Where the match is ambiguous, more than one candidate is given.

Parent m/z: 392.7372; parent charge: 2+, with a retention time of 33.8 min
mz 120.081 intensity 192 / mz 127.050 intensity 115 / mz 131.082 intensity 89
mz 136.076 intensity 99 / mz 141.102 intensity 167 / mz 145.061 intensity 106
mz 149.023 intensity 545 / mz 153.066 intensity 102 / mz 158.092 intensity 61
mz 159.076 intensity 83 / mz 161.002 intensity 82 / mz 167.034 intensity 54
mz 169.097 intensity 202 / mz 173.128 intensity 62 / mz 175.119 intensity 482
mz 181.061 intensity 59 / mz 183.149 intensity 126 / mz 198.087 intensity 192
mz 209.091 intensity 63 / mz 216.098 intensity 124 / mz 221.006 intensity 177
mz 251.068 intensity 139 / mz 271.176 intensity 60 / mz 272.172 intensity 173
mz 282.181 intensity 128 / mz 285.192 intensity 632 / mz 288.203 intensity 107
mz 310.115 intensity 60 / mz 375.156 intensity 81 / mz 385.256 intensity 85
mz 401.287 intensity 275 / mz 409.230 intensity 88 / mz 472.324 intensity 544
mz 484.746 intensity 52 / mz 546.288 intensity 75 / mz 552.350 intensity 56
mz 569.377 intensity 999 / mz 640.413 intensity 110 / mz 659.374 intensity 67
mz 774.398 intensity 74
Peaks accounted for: 175.12 is y_1 +R, 288.20 is y_2 +I, 401.29 is y_3 +L, 472.32 is y_4 +A, 569.38 is y_5 +P, 285.19 is y_5(2+), 640.41 is y_6 +A, 145.06 is b_2 +GS, 216.10 is b_3 +A, 158.09 is y_1-NH3, 271.18 is y_2-NH3, 552.35 is y_5-NH3, 127.05 is b_2-H2O, 198.09 is b_3-H2O, 131.08 is internal SA-CO, 141.10 is internal AP-CO, 159.08 is internal SA, 169.10 is internal AP, 282.18 is internal PAL
Peptide: GSAPALIR
ID confidence: near certain, 99%
Formula: C34H61N11O10
Calculated mass: 783.4603 Da
Matched intensity: 65%
Bond coverage: 6 of 7
Protein: Transketolase (PTSG_02446, F2U283)
Organism: Salpingoeca rosetta
Order not fixed by the main ion series: G1-S2

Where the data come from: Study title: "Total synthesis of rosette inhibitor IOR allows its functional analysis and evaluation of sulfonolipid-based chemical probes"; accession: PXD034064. Peptides were generated by digestion with trypsin.